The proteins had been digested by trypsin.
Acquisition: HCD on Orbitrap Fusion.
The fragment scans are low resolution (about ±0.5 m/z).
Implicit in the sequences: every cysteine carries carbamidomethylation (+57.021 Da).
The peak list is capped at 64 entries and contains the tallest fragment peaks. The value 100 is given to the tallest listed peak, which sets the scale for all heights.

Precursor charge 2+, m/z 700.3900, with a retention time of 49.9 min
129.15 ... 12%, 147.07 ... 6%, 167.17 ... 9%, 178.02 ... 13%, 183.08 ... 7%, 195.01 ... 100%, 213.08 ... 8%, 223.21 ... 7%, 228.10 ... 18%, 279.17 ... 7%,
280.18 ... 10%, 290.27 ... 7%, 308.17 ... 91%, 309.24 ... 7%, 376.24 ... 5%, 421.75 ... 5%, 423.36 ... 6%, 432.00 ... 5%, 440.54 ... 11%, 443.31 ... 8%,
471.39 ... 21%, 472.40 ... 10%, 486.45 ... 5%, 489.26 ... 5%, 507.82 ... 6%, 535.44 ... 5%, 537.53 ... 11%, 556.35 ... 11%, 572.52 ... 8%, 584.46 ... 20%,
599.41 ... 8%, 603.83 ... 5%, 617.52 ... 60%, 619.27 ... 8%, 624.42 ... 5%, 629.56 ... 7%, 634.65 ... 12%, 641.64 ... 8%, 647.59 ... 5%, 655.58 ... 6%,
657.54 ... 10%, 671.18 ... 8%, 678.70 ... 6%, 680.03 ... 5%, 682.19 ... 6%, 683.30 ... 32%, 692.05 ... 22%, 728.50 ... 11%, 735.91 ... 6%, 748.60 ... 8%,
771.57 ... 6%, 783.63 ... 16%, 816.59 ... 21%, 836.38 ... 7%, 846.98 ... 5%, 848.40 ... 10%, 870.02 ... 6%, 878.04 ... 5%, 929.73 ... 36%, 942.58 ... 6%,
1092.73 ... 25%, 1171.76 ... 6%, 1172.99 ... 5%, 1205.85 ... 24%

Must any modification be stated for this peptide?
No, nothing to report.

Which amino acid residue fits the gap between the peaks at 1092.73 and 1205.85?
gap=113.12; residue=leucine or isoleucine (L/I); residue mass=113.08

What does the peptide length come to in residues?
12 residues.

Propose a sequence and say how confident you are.
GHLYIAQPPLYK
ID confidence: 99%
Not ruled out: none

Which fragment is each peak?
  423.36 y3
  617.52 y5
  816.59 y7
  929.73 y8
  1092.73 y9
  1205.85 y10
  308.17 b3
  471.39 b4
  584.46 b5
  655.58 b6
  783.63 b7
  129.15 y1-H2O
  599.41 y5-H2O
  728.50 y6-NH3
  290.27 b3-H2O
  167.17 a2
  280.18 a3
  443.31 a4

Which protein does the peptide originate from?
DNA gyrase subunit B (gyrB, A0A2N9ARK0), residues 542 to 553.

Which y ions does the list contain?
y3, y5, y7, y8, y9 and y10.

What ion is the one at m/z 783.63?
m/z 783.63 represents b7, namely the first 7 residues (GHLYIAQ), charge 1+.

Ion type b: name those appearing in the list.
b3, b4, b5, b6 and b7.